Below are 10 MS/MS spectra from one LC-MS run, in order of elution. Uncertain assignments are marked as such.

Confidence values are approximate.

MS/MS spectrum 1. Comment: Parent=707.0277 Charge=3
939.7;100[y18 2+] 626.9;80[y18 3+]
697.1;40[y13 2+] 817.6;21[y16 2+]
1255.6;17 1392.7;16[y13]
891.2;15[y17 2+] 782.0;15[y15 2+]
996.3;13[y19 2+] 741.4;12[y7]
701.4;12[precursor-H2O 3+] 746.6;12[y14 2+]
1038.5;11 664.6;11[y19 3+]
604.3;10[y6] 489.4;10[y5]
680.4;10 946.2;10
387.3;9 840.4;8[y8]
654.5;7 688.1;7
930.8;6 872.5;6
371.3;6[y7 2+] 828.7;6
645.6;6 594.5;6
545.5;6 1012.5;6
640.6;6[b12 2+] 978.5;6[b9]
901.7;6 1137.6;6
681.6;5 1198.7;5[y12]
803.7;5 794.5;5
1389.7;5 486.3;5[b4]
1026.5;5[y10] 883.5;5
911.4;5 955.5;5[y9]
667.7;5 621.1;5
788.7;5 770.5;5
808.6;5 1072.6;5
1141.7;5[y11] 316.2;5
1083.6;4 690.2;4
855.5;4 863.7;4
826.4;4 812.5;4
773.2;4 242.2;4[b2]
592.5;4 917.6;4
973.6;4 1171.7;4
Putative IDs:
1. KLPFAAVH(cam)GDADVHDGGVTR - 25%
2. KLPFAAVHGD(cam)ADVHDGGVTR - 25%
3. KLPFAAVHGDAD(cam)VHDGGVTR - 20%
Measured neutral mass: 2118.061 Da

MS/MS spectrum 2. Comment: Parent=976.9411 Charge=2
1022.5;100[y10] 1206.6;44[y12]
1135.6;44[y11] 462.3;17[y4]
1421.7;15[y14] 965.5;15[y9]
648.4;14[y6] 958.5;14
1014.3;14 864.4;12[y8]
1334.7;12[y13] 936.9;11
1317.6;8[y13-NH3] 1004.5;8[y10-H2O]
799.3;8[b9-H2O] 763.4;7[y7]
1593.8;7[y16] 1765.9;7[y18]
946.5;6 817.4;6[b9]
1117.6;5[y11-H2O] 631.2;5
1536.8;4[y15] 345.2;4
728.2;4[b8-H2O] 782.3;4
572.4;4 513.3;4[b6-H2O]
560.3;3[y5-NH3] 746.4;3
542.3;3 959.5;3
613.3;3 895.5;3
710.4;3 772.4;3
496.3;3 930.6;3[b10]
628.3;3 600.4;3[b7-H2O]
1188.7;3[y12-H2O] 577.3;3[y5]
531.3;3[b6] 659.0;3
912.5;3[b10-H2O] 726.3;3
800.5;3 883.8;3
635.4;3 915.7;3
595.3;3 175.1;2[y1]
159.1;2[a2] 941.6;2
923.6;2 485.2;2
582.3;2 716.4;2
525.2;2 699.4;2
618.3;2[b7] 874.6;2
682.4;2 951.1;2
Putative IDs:
1. SVGDGDSQAIGTTDADGMVR with an M+1 precursor - 99%
Intensity explained: 74%
Bonds covered: 15 of 19
Measured neutral mass: 1951.868 Da (M+1 peak)
Order not shown by the fragments: S1-V2, G3-D4, G17-V19

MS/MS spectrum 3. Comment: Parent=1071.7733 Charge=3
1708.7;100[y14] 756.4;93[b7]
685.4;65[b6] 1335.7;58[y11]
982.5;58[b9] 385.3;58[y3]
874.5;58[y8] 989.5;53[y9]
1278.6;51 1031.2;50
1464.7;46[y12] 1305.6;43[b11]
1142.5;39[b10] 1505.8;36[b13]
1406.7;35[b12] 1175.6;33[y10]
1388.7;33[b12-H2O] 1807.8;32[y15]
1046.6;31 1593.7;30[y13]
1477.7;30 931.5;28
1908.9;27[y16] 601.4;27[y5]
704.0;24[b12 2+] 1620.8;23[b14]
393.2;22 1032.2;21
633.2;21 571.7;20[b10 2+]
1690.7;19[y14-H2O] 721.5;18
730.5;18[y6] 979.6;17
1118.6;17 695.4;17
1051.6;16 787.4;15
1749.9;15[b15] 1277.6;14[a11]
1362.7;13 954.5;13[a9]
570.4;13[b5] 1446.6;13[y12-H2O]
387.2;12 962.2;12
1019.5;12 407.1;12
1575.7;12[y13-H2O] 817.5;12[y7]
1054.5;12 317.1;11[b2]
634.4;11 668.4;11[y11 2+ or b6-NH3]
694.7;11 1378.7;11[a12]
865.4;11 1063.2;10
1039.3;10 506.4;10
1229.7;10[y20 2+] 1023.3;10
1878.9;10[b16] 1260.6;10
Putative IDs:
1. RC(cam)PGVDAPEC(cam)YTVDEEC(cam)E(cam)DGSESEPIR - 20%
2. RC(cam)PGVDAPEC(cam)YTVDEE(cam)C(cam)EDGSESEPIR - 15%
3. RC(cam)PGVDAPEC(cam)YTVDEEC(cam)EDGSE(cam)SEPIR - 15%
4. RC(cam)PGVDAPEC(cam)YTVDEEC(cam)EDGSESE(cam)PIR - 10%
Measured neutral mass: 3212.298 Da

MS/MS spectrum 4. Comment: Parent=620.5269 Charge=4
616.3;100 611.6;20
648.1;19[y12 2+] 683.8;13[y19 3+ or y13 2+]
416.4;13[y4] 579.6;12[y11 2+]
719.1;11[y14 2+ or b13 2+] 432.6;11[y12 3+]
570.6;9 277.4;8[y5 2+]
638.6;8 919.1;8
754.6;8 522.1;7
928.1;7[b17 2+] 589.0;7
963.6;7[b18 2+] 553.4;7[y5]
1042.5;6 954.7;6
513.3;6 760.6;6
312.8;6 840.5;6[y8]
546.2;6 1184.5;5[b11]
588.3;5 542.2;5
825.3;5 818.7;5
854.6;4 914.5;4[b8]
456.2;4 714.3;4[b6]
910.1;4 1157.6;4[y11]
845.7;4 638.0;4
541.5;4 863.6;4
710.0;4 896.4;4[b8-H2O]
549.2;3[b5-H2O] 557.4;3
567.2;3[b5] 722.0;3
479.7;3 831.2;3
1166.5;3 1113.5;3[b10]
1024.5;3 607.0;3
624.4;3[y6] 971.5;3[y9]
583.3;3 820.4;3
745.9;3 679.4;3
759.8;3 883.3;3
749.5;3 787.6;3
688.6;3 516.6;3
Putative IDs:
1. EADNHFEAQAAHDAMSEAHGALR with an M+1 precursor - 80%
2. EADNHFEAQAAHDAM(ox)AEAHGALR with an M+1 precursor - 15%
Measured neutral mass: 2478.078 Da (M+1 peak)

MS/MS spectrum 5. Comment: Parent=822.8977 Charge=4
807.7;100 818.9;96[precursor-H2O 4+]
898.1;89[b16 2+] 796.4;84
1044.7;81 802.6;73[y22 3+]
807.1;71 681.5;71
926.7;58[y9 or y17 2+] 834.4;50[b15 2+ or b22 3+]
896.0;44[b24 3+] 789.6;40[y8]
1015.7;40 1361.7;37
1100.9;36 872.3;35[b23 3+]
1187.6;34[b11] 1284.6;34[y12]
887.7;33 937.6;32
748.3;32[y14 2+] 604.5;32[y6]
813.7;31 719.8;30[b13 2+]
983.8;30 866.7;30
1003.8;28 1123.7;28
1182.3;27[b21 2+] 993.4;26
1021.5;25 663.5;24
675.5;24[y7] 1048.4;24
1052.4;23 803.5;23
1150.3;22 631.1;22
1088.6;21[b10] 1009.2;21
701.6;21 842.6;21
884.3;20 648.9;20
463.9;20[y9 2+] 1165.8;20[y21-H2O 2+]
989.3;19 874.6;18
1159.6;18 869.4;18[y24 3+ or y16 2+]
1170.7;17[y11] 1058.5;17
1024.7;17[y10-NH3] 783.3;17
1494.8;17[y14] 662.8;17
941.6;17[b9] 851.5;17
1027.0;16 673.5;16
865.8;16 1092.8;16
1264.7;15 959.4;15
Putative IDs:
1. DLAD(me)RVEAGM(ox)VHINDQPINEDHNAPFGGVK - 30%
2. D(me)LADRVEAGM(ox)VHINDQPINEDHNAPFGGVK - 30%
3. DLADRVE(me)AGM(ox)VHINDQPINEDHNAPFGGVK - 10%
4. DLADR(me)VEAGM(ox)VHINDQPINEDHNAPFGGVK - 10%
Measured neutral mass: 3287.562 Da

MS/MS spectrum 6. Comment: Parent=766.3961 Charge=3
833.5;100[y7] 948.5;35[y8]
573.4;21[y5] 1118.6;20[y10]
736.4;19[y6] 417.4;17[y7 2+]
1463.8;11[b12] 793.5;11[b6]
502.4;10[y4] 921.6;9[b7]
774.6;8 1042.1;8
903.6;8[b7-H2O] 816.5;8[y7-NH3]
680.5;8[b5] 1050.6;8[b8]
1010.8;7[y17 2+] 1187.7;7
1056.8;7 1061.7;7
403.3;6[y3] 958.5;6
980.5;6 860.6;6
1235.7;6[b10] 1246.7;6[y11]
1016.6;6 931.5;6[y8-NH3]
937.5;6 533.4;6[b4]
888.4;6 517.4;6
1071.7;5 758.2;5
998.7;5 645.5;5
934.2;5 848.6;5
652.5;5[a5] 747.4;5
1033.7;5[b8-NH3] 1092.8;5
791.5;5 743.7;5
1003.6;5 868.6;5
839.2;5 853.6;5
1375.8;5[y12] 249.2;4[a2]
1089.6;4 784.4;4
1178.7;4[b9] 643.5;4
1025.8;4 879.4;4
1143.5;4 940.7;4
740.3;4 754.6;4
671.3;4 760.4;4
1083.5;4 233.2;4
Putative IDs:
1. LYKQFLQEQGLDPYAVNNR with an M+1 precursor - 99%
Intensity explained: 63%
Bonds covered: 14 of 18
Measured neutral mass: 2296.166 Da (M+1 peak)
Order not shown by the fragments: L1-Y2, K3-Q4, N17-R19

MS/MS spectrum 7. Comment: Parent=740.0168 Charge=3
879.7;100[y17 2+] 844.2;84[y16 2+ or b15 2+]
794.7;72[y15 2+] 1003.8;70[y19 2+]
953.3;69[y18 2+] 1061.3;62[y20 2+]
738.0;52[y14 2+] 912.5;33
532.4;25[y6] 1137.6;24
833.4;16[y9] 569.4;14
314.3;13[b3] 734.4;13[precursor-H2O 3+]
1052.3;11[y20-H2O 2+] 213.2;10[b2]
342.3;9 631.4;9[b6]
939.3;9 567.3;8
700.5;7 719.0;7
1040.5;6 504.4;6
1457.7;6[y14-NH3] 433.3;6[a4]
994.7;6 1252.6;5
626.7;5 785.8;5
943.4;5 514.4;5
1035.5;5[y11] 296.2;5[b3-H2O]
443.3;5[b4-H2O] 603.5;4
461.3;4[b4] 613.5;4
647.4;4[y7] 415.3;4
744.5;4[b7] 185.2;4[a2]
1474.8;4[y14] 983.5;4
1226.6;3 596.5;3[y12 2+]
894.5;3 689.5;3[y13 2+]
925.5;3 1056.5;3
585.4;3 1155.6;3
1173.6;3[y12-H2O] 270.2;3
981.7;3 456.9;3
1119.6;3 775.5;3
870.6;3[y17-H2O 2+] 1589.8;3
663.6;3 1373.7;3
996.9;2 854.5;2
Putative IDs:
1. PDTFAVLPWRSDGEDGSAAAR - 90%
Intensity explained: 76%
Bonds covered: 12 of 20
Measured neutral mass: 2217.029 Da
Order not shown by the fragments: A5-V6, S11-D12, G13-E14, G16-R21

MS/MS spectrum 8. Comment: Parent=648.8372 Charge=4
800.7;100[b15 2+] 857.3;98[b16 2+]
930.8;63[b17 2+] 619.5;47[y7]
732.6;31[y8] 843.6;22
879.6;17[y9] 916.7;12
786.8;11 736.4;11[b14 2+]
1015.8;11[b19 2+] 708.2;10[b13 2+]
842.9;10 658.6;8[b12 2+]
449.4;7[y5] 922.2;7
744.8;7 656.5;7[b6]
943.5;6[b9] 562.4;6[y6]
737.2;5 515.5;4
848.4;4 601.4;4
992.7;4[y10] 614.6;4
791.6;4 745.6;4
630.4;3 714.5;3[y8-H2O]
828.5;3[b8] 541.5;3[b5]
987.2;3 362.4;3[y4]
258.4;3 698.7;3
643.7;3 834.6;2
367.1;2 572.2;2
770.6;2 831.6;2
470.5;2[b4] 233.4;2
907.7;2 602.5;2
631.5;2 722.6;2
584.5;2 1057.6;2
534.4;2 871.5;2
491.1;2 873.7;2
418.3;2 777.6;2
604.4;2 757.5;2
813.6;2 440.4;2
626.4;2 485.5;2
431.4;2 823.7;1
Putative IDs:
1. RVTLADGDDTRDVGQ(deam)LFLGLSGTGK - 80%
2. RVTLADGDDTR(cit)DVGQLFLGLSGTGK - 10%
Measured neutral mass: 2591.320 Da

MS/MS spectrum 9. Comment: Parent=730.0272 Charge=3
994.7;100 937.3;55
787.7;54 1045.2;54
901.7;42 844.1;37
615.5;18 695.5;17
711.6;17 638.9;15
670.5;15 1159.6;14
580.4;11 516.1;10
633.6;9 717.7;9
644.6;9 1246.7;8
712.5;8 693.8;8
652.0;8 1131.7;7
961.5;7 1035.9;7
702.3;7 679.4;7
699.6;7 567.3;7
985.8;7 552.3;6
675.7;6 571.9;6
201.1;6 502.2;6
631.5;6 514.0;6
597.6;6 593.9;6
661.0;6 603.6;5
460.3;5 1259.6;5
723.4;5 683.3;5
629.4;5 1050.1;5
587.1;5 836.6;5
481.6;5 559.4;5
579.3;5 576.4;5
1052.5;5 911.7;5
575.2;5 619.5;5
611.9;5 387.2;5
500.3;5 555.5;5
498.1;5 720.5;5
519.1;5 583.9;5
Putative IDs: unknown
Measured neutral mass: 2187.060 Da

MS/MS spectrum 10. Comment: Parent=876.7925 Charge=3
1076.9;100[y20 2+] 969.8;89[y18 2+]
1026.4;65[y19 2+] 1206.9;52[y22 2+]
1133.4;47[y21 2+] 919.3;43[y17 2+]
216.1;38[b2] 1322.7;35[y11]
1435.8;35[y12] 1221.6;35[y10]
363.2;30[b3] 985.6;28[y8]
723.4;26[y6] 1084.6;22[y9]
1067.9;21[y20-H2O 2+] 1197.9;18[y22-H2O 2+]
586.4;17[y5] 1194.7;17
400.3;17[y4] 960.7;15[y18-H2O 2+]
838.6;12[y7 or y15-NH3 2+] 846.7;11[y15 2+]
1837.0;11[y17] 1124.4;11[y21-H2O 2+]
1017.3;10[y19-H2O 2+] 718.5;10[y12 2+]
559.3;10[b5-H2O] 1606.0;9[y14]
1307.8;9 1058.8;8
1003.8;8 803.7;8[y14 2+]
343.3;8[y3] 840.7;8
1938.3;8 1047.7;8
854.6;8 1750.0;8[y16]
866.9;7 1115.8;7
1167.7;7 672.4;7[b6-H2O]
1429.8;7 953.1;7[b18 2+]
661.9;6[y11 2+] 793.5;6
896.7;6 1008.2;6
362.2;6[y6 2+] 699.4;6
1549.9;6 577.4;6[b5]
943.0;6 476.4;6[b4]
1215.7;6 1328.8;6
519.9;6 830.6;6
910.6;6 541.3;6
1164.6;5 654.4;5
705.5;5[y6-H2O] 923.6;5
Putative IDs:
1. SQFLTLTSGSGILTHVFDHWGPVK with an M+1 precursor - 99%
Intensity explained: 82%
Bonds covered: 18 of 23
Measured neutral mass: 2627.356 Da (M+1 peak)
Order not shown by the fragments: S1-Q2, G11-I12, F17-D18, P22-K24

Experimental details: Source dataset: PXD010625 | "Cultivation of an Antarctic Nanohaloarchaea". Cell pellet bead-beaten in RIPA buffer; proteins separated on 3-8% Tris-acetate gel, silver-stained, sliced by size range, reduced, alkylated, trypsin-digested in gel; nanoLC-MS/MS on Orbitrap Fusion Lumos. The sample: run type: fraction series; organism: Candidatus Nanohaloarchaeum antarcticus with Halorubrum lacusprofundi (enrichment co-culture); material: cells (whole cell protein extract); extract: SDS-PAGE gel slice, in-gel trypsin digest; fraction: gel slice 52-95 kDa. Protease for the digest: trypsin. The instrument in this experiment was Orbitrap Fusion Lumos. Fragment masses are of low resolution, good to about 0.5 m/z.